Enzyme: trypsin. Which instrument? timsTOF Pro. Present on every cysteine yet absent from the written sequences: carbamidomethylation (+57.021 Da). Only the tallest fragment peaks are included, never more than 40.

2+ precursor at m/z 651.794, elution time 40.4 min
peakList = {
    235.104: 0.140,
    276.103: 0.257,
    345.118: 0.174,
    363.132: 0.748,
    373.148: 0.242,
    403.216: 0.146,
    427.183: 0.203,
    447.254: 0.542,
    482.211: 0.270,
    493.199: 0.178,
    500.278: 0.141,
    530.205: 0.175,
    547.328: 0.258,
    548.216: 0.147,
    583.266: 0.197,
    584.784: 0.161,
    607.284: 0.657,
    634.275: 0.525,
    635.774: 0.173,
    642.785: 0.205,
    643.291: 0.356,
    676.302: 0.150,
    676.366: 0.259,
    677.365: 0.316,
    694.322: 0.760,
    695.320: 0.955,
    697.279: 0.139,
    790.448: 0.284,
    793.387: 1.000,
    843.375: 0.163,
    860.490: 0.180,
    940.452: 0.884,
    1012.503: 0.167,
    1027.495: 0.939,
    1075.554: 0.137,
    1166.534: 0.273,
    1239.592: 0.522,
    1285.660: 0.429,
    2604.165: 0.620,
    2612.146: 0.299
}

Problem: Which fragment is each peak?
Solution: 793.387 (y8+), 1027.495 (y10+), 940.452 (y9+), 694.322 (y7+), 363.132 (b3+), 607.284 (y6+), 447.254 (y5+), 643.291 (precursor-NH3++), 276.103 (b2+), 642.785 (precursor-H2O++), 345.118 (b3-H2O+), 676.302 (y7-H2O+)

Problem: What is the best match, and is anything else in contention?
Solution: M(ox)QSFVSCASAAK, 0.99

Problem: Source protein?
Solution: Leptomycin B resistance protein pmd1 (pmd1, P36619), residues 380 to 391.

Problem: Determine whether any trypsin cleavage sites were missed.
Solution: None.

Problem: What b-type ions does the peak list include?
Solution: b2 and b3.